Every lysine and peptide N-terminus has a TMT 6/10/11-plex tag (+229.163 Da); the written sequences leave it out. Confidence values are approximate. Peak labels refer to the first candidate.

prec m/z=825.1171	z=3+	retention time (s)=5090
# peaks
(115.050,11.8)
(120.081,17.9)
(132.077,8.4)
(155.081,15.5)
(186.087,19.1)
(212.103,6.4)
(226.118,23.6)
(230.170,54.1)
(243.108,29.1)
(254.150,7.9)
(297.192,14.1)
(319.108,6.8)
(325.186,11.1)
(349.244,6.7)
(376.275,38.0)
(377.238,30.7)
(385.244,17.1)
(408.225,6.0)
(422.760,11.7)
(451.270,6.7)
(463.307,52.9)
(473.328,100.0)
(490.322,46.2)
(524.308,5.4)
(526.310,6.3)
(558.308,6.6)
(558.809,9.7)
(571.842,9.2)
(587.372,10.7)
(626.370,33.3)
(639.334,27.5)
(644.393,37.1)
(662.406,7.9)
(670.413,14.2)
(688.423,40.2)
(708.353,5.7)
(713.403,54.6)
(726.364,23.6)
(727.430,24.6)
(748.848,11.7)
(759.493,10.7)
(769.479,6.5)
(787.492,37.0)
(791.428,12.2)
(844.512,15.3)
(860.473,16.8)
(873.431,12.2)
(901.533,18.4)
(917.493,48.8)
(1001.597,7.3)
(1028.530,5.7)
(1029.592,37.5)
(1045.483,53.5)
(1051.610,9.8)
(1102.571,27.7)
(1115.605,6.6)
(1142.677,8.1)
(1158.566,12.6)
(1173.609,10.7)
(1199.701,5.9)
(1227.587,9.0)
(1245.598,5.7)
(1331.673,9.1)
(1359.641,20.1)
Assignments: 376.275 y1 +K | 463.307 y2 +S | 626.370 y3 +Y | 713.403 y4 +S | 860.473 y5 +F | 917.493 y6 +G | 1102.571 y8 +GQ | 1173.609 y9 +A | 1331.673 y11 +GT | 377.238 b1 +F | 490.322 b2 +L | 587.372 b3 +P | 688.423 b4 +T | 787.492 b5 +V | 844.512 b6 +G | 901.533 b7 +G | 1029.592 b8 +Q | 1142.677 b9 +L | 1199.701 b10 +G | 1028.530 y7-NH3 | 670.413 b4-H2O | 769.479 b5-H2O | 349.244 a1 | 759.493 a5 | 1001.597 a8 | 115.050 int. GG | 186.087 int. GQ | 243.108 int. GGQ | 120.081 F immonium | 230.170 cleaved tag
Assignment: FLPTVGGQLGTAGQGFSYSK
Match probability: 99%
Close rivals: none
Modifications: only the fixed ones
Intensity explained: 57%
Protein: Myozenin 1 (MYOZ1, F6YGN8)
Order not fixed by the main ion series: G13-Q14
Likely interfering peptide: FFDSFGDLSNPGAVM(+15.99)GNPK, charge 3, m/z 825.41; its peaks: 473.328 y2 | 524.308 b2 | 639.334 b3 | 644.393 y4 | 726.364 b4 | 791.428 y5 | 873.431 b5 | 1045.483 b7 | 1115.605 y9 | 1158.566 b8 | 1245.598 b9 | 1359.641 b10

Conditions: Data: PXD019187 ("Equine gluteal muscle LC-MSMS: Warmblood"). The sample is from Equus caballus. Protease for the digest: trypsin. The mass spectrometer used for acquisition was Q Exactive HF.